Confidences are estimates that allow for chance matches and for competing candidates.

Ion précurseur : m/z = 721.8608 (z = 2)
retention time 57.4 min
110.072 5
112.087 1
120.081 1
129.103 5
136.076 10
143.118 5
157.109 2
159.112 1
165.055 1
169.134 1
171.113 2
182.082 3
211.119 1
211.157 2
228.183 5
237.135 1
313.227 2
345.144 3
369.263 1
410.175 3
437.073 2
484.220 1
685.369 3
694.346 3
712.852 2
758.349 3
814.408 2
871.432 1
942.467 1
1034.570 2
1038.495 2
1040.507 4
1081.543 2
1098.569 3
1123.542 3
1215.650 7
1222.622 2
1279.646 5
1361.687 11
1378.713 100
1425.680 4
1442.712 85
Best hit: RVM[Oxidation]PEEIARYY (90%)
Formula: C64H99N17O19S; Theoretical neutral mass: 1441.7024 Da; Error: +3.2 ppm; Bonds covered: 7 of 10; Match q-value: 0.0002; Organism: Homo sapiens; Precursor neutral mass: 1441.707 Da
Fragment annotation:
- immonium R-NH3, 112.09
- immonium Y, 136.08
- y1, 182.08
- a2, 228.18
- y2, 345.14
- y3-NH3, 484.22
- y5, 685.37
- b6-CH4SO, 694.35
- parent-H2O++, 712.85
- b6, 758.35
- y6, 814.41
- b7, 871.43
- b8, 942.47
- b9-CH4SO, 1034.57
- y8, 1040.51
- b9-NH3, 1081.54
- b9, 1098.57
- y9-CH4SO, 1123.54
- parent, 1442.71

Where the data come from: Biological source: Homo sapiens. Experimental condition: extract: MHC class I immunoprecipitated peptides. Protease treatment was omitted before the peptides were measured. Instrument of acquisition: orbitrap.